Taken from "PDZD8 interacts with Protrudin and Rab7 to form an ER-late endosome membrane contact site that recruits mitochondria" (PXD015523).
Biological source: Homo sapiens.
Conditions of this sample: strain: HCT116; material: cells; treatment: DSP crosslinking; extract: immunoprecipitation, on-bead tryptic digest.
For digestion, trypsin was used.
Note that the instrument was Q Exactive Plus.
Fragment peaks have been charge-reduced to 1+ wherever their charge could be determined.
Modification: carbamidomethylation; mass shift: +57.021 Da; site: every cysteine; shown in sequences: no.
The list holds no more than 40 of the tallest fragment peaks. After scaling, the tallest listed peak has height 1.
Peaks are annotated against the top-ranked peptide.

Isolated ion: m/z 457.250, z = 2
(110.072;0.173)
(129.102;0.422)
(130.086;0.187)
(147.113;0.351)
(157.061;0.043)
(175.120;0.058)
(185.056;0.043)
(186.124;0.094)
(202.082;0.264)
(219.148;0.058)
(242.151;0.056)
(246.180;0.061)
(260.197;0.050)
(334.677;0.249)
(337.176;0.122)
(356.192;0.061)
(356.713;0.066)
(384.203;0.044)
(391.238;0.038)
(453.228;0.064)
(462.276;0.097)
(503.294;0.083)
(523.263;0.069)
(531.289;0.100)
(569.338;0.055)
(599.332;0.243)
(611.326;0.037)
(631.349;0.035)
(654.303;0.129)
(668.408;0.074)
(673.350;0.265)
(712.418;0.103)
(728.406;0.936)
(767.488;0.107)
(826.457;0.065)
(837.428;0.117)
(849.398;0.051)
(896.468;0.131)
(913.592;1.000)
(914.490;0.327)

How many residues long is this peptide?
Residues: 8.

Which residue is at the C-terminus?
Lysine [K].

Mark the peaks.
147.113 [y1], 260.197 [y2], 391.238 [y3], 462.276 [y4], 599.332 [y5], 712.418 [y6], 356.713 [y6 2+], 826.457 [y7], 202.082 [b2], 523.263 [b5], 654.303 [b6], 129.102 [y1-H2O], 130.086 [y1-NH3], 185.056 [b2-NH3], 453.228 [internal LHAM], 110.072 [imm H]

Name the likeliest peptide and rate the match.
#1 SNLHAMIK, 0.99

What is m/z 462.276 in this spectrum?
You are looking at y4 at m/z 462.276, which corresponds to the last 4 residues (AMIK), charge 1+.

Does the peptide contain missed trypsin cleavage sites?
No missed sites.

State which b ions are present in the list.
b2, b5 and b6.